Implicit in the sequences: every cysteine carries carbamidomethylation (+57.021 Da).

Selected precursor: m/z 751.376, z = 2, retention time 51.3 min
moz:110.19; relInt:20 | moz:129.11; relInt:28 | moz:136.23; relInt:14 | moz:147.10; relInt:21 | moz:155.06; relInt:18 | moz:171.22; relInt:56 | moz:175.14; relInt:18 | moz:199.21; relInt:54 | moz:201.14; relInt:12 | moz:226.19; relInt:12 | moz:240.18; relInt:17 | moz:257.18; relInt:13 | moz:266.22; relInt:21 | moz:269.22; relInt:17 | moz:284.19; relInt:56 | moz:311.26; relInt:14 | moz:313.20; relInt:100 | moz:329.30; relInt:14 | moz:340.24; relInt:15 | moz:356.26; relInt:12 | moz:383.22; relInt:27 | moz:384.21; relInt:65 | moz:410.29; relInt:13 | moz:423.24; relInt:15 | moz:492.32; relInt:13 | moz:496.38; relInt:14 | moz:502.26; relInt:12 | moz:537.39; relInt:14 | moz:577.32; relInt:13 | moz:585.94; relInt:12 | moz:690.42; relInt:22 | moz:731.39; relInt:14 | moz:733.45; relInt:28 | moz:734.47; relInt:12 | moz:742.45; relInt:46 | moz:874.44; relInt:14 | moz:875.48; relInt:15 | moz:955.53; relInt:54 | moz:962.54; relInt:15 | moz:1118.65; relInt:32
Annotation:
313.20  b3
384.21  b4
171.22  a2
284.19  y2
955.53  y8
199.21  b2
742.45  parent-H2O++
1118.65  y9
129.11  y1-H2O
383.22  y3
147.10  y1
266.22  y2-H2O
110.19  Imm-H
496.38  y4
136.23  Imm-Y
356.26  a4
ID: [Delta:H(2)C(2)]-TANAYGCELLVHK
Probability: 85%
Not ruled out: something else, 15%
Matched intensity: 63%
Backbone bonds with an ion: 8 of 12
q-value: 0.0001
Measured neutral mass: 1500.737 Da
Residues whose order the peaks leave open: T1-A2, G6-L9

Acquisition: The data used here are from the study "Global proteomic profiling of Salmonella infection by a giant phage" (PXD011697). The sample under study is from Salmonella phage SPN3US. Recorded for this sample: material: cells; medium: M9CA medium with glucose. Digestion: trypsin. The data come from Orbitrap Fusion Lumos. The fragment scans are low resolution (about ±0.5 m/z).